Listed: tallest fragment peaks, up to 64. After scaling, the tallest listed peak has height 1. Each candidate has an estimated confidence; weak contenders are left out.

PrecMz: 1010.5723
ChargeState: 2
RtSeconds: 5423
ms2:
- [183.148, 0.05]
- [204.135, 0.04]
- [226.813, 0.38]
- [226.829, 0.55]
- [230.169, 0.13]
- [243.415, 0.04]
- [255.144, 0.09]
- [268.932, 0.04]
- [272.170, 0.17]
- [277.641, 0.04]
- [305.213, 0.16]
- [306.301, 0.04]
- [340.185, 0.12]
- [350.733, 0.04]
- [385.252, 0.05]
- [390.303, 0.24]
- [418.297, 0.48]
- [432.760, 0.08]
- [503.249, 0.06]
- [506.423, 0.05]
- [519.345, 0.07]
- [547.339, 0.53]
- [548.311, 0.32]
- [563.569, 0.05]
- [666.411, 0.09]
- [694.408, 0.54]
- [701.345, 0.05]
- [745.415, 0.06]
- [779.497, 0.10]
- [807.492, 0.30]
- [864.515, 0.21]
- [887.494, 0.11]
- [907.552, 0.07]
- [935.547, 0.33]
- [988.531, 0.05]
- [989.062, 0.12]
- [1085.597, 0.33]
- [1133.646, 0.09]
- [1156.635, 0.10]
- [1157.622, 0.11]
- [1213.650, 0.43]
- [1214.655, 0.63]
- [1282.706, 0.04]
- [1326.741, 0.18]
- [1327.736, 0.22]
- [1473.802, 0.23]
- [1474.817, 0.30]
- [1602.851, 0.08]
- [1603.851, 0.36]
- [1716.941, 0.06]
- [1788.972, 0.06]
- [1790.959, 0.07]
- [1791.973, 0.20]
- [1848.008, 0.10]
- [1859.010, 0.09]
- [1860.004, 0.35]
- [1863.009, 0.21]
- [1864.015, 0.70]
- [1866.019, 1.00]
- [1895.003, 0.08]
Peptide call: [TMTpro]-LEFIGAPTPLEYLPR [0.99]
Calculated monoisotopic mass: 2019.1366 Da | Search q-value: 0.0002 | Precursor neutral mass: 2019.130 Da
Annotation: 272.170 (y2) | 385.252 (y3) | 548.311 (y4) | 887.494 (y7) | 988.531 (y8) | 1085.597 (y9) | 1156.635 (y10) | 1213.650 (y11) | 1326.741 (y12) | 1473.802 (y13) | 1602.851 (y14) | 418.297 (b1) | 547.339 (b2) | 694.408 (b3) | 807.492 (b4) | 864.515 (b5) | 935.547 (b6) | 1133.646 (b8) | 255.144 (y2-NH3) | 390.303 (a1) | 519.345 (a2) | 666.411 (a3) | 779.497 (a4) | 907.552 (a6) | 340.185 (PLE internal) | 503.249 (PLEY internal) | 701.345 (PTPLEY internal) | 305.213 (intact tag) | 1214.655 (y11 isotope) | 1327.736 (y12 isotope) | 1474.817 (y13 isotope)

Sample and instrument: Proteins were digested with trypsin. Instrument = Orbitrap Fusion Lumos.